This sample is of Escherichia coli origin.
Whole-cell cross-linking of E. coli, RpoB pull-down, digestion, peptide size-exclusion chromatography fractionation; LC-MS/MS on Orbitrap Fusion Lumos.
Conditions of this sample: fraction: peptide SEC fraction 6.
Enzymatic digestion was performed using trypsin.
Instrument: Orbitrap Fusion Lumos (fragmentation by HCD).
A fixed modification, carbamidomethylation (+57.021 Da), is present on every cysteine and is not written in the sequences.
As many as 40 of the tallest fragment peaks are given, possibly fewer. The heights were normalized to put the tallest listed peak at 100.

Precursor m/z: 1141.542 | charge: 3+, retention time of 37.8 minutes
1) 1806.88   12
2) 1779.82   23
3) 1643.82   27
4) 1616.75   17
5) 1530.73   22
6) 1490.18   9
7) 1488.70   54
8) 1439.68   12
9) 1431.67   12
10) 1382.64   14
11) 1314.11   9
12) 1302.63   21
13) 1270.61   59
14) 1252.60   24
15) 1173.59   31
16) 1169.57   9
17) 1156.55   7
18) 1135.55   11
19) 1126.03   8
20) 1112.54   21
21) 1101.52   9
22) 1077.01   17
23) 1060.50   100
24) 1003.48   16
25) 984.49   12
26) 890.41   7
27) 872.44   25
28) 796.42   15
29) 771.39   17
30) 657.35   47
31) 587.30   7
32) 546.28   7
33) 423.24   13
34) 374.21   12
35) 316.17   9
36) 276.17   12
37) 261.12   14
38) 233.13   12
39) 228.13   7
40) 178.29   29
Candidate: MLAMVLHGMQGTPYIYQGEEIGMTNPHFTR (confidence 0.99)
Modifications: none | Formula: C151H232N40O43S4 | Calculated mass: 3421.6080 Da | Bond coverage: 22 of 29 | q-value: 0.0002 | Protein: Trehalose-6-phosphate hydrolase (treC, P28904) | Organism: Escherichia coli | Measured neutral mass: 3421.604 Da | Residues the ladder does not order: M1-A3, M4-V5, G8-M9, P13-Y14, P26-H27, T29-R30
Fragment assignments: PY-CO internal 233.13; PY internal 261.12; y2 276.17; b3 316.17; PYI internal 374.21; y3 423.24; b5 546.28; y10^2+ 587.30; y5 657.35; y6 771.39; b7 796.42; y7 872.44; y15^2+ 890.41; b9 984.49; y8 1003.48; y9 1060.50; y18^2+ 1077.01; b10 1112.54; precursor-H2O^3+ 1135.55; b11 1169.57; y10 1173.59; b12-H2O 1252.60; b12 1270.61; y11 1302.63; y23^2+ 1314.11; y24^2+ 1382.64; y12 1431.67; y13 1488.70; b14 1530.73; y14 1616.75; b15 1643.82; y15 1779.82; b16 1806.88